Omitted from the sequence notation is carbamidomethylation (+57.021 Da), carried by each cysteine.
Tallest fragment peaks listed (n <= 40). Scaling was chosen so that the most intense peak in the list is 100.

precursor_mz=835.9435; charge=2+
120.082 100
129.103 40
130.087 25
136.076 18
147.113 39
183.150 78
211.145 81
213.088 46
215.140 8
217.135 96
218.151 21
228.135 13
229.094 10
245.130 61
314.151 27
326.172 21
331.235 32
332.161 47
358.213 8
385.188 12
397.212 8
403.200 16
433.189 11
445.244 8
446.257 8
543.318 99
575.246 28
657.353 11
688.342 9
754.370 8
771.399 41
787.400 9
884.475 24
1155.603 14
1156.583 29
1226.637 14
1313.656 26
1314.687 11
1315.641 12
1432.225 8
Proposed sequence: LPFSAGDVINNPDLAK (prob. 99%)
Mods: none | Chemical formula: C75H119N19O24 | Error: +2.9 ppm | Intensity explained: 91% | Bonds covered: 13 of 15 | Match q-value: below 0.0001 | Protein: Glutathione hydrolase proenzyme (ggt, A0A0B7GPJ9) | Protein positions: 232-247 | Observed mass: 1669.872 Da | Residues the ladder does not order: L1-P2, G6-D7
Explained peaks: imm. F at 120.082 | y_1-H2O at 129.103 | y_1-NH3 at 130.087 | y_1 at 147.113 | a_2 at 183.150 | b_2 at 211.145 | int(PD) at 213.088 | int(PF-CO) at 217.135 | y_2 at 218.151 | int(IN) at 228.135 | int(NN) at 229.094 | int(PF) at 245.130 | int(PFS-H2O) at 314.151 | int(PDL) at 326.172 | y_3 at 331.235 | int(PFS) at 332.161 | b_3 at 358.213 | int(PDLA) at 397.212 | int(PFSA) at 403.200 | b_4 at 445.244 | y_4 at 446.257 | y_5 at 543.318 | int(PFSAGD) at 575.246 | y_6 at 657.353 | b_7 at 688.342 | y_7-NH3 at 754.370 | y_7 at 771.399 | b_8 at 787.400 | y_8 at 884.475 | y_11 at 1155.603 | y_12 at 1226.637 | y_13 at 1313.656

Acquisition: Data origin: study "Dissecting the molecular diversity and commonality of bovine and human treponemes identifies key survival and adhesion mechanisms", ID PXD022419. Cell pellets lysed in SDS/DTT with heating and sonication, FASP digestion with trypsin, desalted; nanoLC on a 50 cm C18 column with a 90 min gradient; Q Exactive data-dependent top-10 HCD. Experimental condition: material: cell pellet. The proteins underwent trypsin digestion. Instrument | Q Exactive.